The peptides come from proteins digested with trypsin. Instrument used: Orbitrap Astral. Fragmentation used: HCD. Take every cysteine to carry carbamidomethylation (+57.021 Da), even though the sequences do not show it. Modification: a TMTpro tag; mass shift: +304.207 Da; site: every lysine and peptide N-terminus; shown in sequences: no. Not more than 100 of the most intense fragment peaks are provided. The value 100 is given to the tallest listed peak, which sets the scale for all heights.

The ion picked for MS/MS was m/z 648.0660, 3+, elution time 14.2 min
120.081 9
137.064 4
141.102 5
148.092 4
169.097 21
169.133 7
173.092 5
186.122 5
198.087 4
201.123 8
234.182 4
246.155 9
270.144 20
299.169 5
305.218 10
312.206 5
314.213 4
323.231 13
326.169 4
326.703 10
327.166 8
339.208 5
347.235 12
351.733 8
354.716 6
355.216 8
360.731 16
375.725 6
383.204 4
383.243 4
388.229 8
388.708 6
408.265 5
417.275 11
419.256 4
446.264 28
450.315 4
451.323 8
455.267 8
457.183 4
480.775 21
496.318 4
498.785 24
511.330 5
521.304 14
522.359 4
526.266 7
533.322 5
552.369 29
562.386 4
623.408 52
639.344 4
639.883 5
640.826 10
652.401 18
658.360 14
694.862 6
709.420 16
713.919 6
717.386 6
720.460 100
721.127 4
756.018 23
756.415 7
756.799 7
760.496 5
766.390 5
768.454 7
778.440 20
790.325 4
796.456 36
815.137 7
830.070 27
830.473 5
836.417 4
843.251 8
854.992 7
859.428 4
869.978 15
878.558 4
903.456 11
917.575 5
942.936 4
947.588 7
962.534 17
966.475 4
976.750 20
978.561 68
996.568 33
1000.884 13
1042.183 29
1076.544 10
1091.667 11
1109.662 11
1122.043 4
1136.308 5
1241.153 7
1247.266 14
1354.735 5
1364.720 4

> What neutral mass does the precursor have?
1941.176 Da [(m/z − 1.00728) × 3].

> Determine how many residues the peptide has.
The peptide has 13 residues.

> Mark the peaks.
451.323 → y1 +K
552.369 → y2 +T
623.408 → y3 +A
312.206 → y3 2+
720.460 → y4 +P
360.731 → y4 2+
417.275 → y5 2+ +L
652.401 → b3 +SFL
709.420 → b4 +G
796.456 → b5 +S
996.568 → b7 +LS
1109.662 → b8 +L
351.733 → y4-H2O 2+
408.265 → y5-H2O 2+
521.304 → b2-H2O
778.440 → b5-H2O
978.561 → b7-H2O
511.330 → a2
141.102 → int. PA-CO
169.097 → int. PA
173.092 → int. AT
201.123 → int. SL
270.144 → int. PAT
120.081 → immonium F

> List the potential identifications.
SFLGSLSLLPATK - 99%

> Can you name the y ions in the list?
y1, y2, y3, y4 and y5.

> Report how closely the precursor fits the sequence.
The calculated m/z is 648.0671, so the error is -1.8 ppm.

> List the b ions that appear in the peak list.
b3, b4, b5, b7 and b8.